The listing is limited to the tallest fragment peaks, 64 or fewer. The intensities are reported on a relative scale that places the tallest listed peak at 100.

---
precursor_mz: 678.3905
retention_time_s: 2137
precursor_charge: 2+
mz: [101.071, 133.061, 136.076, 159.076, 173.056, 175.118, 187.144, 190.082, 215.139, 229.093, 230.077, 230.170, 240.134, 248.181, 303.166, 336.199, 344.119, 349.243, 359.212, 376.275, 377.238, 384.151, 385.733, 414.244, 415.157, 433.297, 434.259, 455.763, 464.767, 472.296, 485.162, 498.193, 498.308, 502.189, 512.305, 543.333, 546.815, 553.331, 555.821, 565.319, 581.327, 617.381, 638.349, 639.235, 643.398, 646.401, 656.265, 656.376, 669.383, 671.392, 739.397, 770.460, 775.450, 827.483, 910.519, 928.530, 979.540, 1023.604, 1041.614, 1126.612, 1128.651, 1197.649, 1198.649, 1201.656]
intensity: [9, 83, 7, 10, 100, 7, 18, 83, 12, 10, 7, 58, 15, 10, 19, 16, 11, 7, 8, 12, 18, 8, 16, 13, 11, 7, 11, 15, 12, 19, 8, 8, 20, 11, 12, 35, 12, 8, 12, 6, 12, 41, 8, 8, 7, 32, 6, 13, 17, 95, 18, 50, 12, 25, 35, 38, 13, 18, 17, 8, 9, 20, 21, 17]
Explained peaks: 230.170 = tag ion, 617.381 = y4, 377.238 = b1, 739.397 = b5, 669.383 = p-H2O++, 979.540 = y8, 775.450 = y6, 376.275 = y1, 581.327 = b3, 434.259 = b2, 638.349 = b4, 553.331 = a3, 349.243 = a1, 433.297 = y2
Peptide: [+229.1629]-FGFGTPSGK[+229.1629] (probable, 90%)
Mods: a TMT 6/10/11-plex tag on the N-terminus and a TMT 6/10/11-plex tag on K9 | Calculated mass: 1354.7651 Da | Precursor error: +1.0 ppm | Intensity explained: 19% | Backbone bonds with an ion: 7 of 8 | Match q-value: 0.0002 | Residues whose order the peaks leave open: P6-S7

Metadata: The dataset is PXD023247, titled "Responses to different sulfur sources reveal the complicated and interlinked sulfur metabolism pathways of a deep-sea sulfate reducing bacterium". The biological material was derived from Oceanidesulfovibrio marinus. Conditions of this sample: run type: fraction series; strain: CS1; material: cells. The enzyme used for digestion was trypsin. MS/MS on Q Exactive Plus, fragmentation by HCD.